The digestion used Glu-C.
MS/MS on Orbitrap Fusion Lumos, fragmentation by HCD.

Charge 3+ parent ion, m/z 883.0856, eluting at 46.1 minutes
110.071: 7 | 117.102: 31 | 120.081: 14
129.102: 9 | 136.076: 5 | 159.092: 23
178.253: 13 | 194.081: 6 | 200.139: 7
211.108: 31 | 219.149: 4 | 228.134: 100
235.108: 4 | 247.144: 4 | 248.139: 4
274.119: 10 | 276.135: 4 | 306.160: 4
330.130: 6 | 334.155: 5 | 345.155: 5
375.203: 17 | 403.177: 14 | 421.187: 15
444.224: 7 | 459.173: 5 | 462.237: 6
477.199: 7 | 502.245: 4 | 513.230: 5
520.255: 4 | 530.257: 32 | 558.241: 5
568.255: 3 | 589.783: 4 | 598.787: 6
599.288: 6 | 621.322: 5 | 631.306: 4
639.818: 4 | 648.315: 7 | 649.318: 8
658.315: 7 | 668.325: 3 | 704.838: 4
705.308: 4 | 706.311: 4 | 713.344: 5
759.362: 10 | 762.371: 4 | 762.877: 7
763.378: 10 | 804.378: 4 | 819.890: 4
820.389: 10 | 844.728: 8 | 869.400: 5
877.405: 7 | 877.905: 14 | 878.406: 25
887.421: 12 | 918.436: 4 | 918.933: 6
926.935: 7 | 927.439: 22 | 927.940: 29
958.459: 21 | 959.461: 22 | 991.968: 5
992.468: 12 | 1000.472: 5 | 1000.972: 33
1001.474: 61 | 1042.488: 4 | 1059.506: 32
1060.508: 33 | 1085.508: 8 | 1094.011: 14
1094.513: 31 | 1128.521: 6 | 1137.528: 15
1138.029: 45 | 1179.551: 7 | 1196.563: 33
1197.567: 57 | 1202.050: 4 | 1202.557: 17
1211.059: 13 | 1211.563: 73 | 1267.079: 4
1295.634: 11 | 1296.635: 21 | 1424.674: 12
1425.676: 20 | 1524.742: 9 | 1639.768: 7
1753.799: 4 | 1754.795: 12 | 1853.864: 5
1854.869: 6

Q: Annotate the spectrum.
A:
immonium H: 110.071
immonium F: 120.081
immonium W: 159.092
a2: 200.139
b2-NH3: 211.108
b2: 228.134
internal VDD: 330.130
b3: 375.203
internal FSW-H2O: 403.177
internal FSW: 421.187
b4-H2O: 444.224
internal DDVE: 459.173
b4: 462.237
internal FVDD: 477.199
y4-NH3: 513.230
internal SWFV: 520.255
y4: 530.257
internal FSWF: 568.255
y10-H2O++: 589.783
y10++: 598.787
y10++ isotope: 599.288
b5: 648.315
y5: 658.315
y6: 759.362
y13++: 762.371
y13++ isotope: 762.877
y13++ 2nd isotope: 763.378
y14++: 819.890
y15++: 877.405
y15++ isotope: 877.905
y15++ 2nd isotope: 878.406
y7: 887.421
y16++: 926.935
y8: 958.459
y8 isotope: 959.461
y17++: 1000.472
y9-NH3: 1042.488
y9: 1059.506
y9 isotope: 1060.508
y19-NH3++: 1128.521
y10: 1196.563
y20-NH3++: 1202.050
y11: 1295.634
y12: 1424.674
y12 isotope: 1425.676
y15: 1753.799

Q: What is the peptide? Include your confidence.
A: VQFSWFVDDVEVHTAQTQPREE
Chance of being right: 0.99
Next best: nothing close